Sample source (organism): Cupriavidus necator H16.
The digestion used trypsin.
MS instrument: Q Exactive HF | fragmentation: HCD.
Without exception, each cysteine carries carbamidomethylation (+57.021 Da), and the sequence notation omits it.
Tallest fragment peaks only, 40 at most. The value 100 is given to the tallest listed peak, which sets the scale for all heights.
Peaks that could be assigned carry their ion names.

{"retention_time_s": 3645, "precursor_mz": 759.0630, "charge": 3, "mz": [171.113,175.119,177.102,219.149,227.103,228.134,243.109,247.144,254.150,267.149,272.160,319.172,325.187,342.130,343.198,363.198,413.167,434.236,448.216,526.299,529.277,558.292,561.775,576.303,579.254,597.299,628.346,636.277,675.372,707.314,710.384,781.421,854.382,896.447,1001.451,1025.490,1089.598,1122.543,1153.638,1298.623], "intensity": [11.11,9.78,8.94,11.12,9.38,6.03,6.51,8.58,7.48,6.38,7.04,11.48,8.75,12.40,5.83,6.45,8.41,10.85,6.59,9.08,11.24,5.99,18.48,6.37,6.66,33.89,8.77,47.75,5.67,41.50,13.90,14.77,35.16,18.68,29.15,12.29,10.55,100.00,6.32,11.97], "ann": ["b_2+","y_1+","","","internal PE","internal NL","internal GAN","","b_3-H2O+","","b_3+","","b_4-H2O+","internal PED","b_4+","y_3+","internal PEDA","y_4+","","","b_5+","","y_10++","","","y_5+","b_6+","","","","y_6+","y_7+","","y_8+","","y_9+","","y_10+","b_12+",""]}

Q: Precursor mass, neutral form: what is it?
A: The neutral mass is 2274.167 Da, from (m/z − 1.00728) × 3.

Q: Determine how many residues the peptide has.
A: Peptide length = 22 residues.

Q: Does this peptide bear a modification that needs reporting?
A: No reportable modification.

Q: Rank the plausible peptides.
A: AVTAWVGLGANLPEDAIYASTR (0.99)
Probable co-eluting peptide: FVTVEVQSSPSIFFAGMEGSR, 3+, precursor 759.04. Ions: b_2+ = 247.144 | y_3+ = 319.172 | y_4+ = 448.216 | b_5+ = 576.303 | y_5+ = 579.254 | y_6+ = 636.277 | b_6+ = 675.372 | y_7+ = 707.314 | y_8+ = 854.382 | y_9+ = 1001.451 | y_12+ = 1298.623